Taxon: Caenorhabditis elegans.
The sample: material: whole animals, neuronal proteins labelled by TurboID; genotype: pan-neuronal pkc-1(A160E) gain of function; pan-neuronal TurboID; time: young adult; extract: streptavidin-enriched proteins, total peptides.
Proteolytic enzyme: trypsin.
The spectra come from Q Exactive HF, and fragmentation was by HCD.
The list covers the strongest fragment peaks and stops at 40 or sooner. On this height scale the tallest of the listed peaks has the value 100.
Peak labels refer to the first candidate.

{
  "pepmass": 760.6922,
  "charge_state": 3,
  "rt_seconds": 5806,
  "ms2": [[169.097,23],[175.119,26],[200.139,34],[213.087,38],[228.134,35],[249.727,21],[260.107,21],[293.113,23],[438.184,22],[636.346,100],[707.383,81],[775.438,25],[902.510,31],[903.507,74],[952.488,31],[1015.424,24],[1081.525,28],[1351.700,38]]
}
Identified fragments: 636.35 y5 | 707.38 y6 | 213.09 internal PD | 228.13 b2 | 200.14 a2 | 952.49 y9 | 1081.53 y10 | 175.12 y1 | 1015.42 b9
ID: NLC[+57.0215]TEANPDLAESSAAGYQLR (high, 90%)
Mods: carbamidomethylation on C3
Theoretical neutral mass: 2279.0488 Da
Precursor mass error: +2.6 ppm
Share of listed intensity explained: 59%
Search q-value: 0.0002
Protein's organism: Caenorhabditis elegans
Order not fixed by the main ion series: N1-L2, C3-D9, L10-A11, S13-A15, G17-L20